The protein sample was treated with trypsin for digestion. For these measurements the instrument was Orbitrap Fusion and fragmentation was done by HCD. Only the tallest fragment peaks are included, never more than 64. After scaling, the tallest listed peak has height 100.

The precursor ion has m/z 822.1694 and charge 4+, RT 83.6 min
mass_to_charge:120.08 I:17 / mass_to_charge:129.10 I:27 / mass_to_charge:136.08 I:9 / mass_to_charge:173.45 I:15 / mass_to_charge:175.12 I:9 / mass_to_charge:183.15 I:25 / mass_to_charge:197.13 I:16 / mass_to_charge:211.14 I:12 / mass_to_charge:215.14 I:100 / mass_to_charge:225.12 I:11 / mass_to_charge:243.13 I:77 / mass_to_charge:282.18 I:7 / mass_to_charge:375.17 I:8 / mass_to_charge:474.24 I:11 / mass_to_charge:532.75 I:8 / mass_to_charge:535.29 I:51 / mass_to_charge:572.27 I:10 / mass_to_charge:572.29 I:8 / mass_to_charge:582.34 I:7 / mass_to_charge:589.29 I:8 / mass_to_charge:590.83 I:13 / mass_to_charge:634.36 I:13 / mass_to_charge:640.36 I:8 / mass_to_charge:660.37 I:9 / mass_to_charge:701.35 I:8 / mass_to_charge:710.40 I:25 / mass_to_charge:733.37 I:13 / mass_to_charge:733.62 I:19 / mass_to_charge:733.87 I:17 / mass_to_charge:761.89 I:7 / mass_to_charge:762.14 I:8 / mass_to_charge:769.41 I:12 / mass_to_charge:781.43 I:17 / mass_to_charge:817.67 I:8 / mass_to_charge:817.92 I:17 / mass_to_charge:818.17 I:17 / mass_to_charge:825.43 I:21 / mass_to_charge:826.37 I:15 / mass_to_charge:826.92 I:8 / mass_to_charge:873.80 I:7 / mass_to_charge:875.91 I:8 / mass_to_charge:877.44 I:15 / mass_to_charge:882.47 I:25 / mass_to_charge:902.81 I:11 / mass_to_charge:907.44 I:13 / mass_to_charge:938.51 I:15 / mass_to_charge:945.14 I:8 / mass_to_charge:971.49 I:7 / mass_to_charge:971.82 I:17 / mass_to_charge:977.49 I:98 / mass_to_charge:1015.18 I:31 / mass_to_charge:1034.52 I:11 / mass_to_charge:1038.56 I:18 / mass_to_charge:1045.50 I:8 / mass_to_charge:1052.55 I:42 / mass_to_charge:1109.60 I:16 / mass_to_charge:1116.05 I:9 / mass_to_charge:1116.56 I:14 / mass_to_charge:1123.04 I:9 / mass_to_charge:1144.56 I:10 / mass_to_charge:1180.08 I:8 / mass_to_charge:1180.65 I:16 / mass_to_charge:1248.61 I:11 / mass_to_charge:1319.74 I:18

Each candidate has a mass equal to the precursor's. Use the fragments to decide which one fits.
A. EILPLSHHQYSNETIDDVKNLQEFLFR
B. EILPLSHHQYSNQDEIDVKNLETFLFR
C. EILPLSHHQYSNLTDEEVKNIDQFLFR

C

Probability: 0.99
Annotation:
imm F 120.08
imm Y 136.08
y1 175.12
int LP-CO 183.15
int LP 211.14
a2 215.14
b2-H2O 225.12
b2 243.13
int PLSHH 572.29
y4 582.34
y9++ 590.83
y10++ 640.36
b12-H2O++ 701.35
y5 710.40
y24++++ 733.37
y24++++ isotope 733.62
y24++++ 2nd isotope 733.87
y12++ 769.41
precursor-H2O++++ 817.67
precursor-NH3++++ 817.92
precursor-NH3++++ isotope 818.17
y6 825.43
y13++ 826.92
y14++ 877.44
y22+++ 907.44
y7 938.51
y23+++ 945.14
y24+++ 977.49
y25+++ 1015.18
y17++ 1034.52
y8 1052.55
y18++ 1116.05
y18++ isotope 1116.56
y19++ 1180.08
y9 1180.65
y20++ 1248.61